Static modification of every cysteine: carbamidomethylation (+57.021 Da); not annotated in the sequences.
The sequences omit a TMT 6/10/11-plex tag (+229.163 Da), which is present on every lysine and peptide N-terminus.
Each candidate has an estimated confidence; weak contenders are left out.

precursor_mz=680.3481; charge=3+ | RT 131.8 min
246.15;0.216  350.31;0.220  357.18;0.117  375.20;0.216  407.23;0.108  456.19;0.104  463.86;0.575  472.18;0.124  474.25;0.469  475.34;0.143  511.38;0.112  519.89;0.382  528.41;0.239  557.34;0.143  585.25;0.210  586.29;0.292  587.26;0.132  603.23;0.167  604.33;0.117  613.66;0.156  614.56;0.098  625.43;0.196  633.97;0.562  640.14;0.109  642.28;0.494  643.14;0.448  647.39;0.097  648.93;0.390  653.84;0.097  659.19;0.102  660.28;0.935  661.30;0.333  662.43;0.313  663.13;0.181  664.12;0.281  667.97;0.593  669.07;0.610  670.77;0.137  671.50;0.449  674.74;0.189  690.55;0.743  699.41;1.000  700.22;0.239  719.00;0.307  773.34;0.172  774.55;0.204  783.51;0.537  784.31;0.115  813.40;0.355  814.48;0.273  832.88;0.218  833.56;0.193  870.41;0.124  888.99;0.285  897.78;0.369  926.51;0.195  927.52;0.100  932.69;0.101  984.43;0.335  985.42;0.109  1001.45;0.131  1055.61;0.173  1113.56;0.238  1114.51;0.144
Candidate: NQNINLENN(-17.03)LGEVEAR
Estimated confidence: 65%
Other possibilities: NQNINLEN(-17.03)NLGEVEAR (confidence 10%)
Too few site-determining ions to place the modification firmly.
Annotation under the best match: 246.15 y2, 375.20 y3, 474.25 y4, 603.23 y5, 660.28 y6, 773.34 y7, 870.41 y8, 984.43 y9, 1113.56 y10, 557.34 y10(2+), 613.66 y11(2+), 670.77 y12(2+), 472.18 b2, 586.29 b3, 699.41 b4, 813.40 b5, 926.51 b6, 1055.61 b7, 633.97 b9(2+), 690.55 b10(2+), 719.00 b11(2+), 783.51 b12(2+), 832.88 b13(2+), 897.78 b14(2+), 357.18 y3-H2O, 456.19 y4-H2O, 774.55 b12-H2O(2+), 585.25 b8(2+) or y5-H2O, 475.34 y4 M+1, 587.26 b3 M+1, 661.30 y6 M+1, 700.22 b4 M+1, 927.52 b6 M+1, 985.42 y9 M+1, 1114.51 y10 M+1

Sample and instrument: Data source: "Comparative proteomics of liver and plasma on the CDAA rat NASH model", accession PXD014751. The sample derives from Rattus norvegicus. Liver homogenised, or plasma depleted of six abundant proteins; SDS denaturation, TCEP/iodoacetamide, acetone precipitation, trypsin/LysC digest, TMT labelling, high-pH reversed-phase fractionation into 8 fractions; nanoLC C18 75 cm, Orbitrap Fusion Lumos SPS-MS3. The sample: strain: Han Wistar (RjHan:WI); time: 12 weeks on diet; diet: CDAA and CSAA animals mixed in one TMT plex. Cleaved with trypsin. MS2 spectra: CID, acquired on Orbitrap Fusion Lumos. Fragment m/z values are accurate only to about 0.5.